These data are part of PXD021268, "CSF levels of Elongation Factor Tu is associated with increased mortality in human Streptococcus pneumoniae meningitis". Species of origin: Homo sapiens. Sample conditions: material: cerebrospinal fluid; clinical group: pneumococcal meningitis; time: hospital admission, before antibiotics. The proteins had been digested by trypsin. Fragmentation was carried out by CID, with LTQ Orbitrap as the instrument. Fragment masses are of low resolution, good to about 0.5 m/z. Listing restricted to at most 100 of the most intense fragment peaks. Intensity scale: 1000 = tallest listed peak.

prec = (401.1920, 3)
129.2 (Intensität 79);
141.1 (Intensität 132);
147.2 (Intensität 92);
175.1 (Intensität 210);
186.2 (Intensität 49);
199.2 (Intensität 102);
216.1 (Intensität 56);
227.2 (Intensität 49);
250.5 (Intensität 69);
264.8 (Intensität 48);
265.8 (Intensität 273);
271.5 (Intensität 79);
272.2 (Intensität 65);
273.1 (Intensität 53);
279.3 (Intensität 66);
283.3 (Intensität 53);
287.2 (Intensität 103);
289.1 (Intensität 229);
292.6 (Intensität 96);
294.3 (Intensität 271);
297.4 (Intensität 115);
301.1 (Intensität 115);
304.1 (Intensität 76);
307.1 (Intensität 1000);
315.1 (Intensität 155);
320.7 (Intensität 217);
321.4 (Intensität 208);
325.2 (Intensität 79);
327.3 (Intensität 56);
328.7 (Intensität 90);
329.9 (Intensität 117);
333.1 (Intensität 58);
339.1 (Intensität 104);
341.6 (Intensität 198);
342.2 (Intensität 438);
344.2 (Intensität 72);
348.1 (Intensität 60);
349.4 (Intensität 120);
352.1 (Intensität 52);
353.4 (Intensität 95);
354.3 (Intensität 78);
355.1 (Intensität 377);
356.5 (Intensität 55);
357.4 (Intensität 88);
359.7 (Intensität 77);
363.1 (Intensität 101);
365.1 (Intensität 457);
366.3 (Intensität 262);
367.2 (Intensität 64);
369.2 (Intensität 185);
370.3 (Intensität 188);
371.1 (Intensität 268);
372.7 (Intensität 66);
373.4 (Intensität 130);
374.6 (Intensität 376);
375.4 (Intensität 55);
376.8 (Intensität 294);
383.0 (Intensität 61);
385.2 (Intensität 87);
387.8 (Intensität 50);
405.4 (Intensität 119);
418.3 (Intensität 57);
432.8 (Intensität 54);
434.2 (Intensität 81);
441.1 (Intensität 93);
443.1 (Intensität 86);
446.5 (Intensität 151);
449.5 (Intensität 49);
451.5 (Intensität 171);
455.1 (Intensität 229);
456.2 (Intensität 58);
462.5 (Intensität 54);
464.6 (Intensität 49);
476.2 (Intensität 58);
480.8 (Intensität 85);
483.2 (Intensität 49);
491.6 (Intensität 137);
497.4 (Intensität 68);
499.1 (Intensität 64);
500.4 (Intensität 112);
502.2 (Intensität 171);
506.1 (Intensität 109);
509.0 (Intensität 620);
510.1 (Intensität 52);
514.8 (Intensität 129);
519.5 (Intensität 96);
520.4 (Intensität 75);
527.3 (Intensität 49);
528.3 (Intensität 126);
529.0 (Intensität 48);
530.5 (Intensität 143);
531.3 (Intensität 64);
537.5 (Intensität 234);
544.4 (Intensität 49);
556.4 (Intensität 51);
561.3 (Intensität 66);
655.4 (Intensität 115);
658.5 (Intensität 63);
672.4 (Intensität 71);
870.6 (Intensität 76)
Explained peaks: 147.2 -> y1, 294.3 -> y2, 265.8 -> y4^2+, 658.5 -> y5, 329.9 -> y5^2+, 451.5 -> y7^2+, 509.0 -> y8^2+, 186.2 -> b1, 301.1 -> b2, 672.4 -> b5, 405.4 -> b6^2+, 455.1 -> b7^2+, 528.3 -> b8^2+
Sequences that fit:
1) [+57.0215]-KDNEQHVFK	0.50
2) K[+57.0215]DNEQHVFK	0.25
3) KD[+57.0215]NEQHVFK	0.10
4) none of these	0.15
Localization is not certain.
Protein match: Complement factor B (CFB, P00751)
Location: 446-454